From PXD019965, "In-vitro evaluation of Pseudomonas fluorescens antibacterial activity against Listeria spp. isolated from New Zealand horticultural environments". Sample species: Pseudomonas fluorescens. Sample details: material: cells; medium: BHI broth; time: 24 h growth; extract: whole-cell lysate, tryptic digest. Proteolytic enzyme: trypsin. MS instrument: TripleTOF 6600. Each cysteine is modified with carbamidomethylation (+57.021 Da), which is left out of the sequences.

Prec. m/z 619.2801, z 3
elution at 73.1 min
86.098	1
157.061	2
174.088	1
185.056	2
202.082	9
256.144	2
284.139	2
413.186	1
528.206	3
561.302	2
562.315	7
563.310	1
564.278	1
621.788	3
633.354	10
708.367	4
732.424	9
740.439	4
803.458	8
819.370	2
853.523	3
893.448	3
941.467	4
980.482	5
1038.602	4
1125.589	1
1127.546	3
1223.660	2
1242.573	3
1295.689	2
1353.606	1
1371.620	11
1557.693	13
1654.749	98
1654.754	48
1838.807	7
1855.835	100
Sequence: SNPWEDFSGQFNKGDK [99%]
Mods: none
Formula: C82H114N22O28
Theoretical neutral mass: 1854.8173 Da
Precursor neutral mass: 1854.818 Da
Residues whose order the peaks leave open: S1-N2, G9-Q10, N12-K16
Peak identities: {"y5": 561.30, "y6": 708.37, "y8": 893.45, "y9": 980.48, "y10": 1127.55, "y10^2": 564.28, "y11": 1242.57, "y11^2": 621.79, "y12": 1371.62, "y13": 1557.69, "y14": 1654.75, "b2": 202.08, "y12-18": 1353.61, "y14-17^2": 819.37, "b2-17": 185.06, "a2": 174.09, "precursor": 1855.84, "int. PW-28": 256.14, "int. PW": 284.14, "int. PWED": 528.21}